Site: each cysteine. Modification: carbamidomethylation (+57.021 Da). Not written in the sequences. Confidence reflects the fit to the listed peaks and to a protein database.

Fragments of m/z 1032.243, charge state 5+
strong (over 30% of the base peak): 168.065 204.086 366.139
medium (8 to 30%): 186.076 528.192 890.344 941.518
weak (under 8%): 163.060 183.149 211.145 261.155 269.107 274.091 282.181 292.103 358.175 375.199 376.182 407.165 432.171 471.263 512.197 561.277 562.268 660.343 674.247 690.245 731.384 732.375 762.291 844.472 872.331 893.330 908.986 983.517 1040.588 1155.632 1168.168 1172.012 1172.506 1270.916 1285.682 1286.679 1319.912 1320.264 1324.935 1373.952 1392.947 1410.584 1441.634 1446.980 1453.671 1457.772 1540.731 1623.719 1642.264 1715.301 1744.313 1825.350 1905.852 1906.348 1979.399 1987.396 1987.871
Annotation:
261.155,y3
375.199,y4
561.277,y5
660.343,y6
731.384,y7
844.472,y8
941.518,y9
471.263,y9^2
1040.588,y10
1285.682,y12
1457.772,y14
269.107,b2
432.171,b3
762.291,b6
890.344,b7
1410.584,b11
358.175,y4-17
872.331,b7-18
168.065,oxonium HexNAc-2H2O
186.076,oxonium HexNAc-H2O
204.086,oxonium HexNAc
366.139,oxonium HexHexNAc
512.197,oxonium HexHexNAcFuc
528.192,oxonium Hex2HexNAc
1270.916,Y4^3
1324.935,Y5^3
1540.731,Y0^2
1642.264,Y1^2
1715.301,Y1+Fuc^2
1905.852,Y4^2
183.149,internal PI-28
211.145,internal PI
282.181,internal PIA
1286.679,y12 iso1
1906.348,Y4^2 iso1
Matches:
  MHYDQSQPPYYNVTAMNVPIAVWNGGK with an N-glycan of about 2077 Da, composition not settled	fairly high
Neutral mass: 5156.179 Da

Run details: Peptides were generated by digestion with trypsin. These are HCD spectra.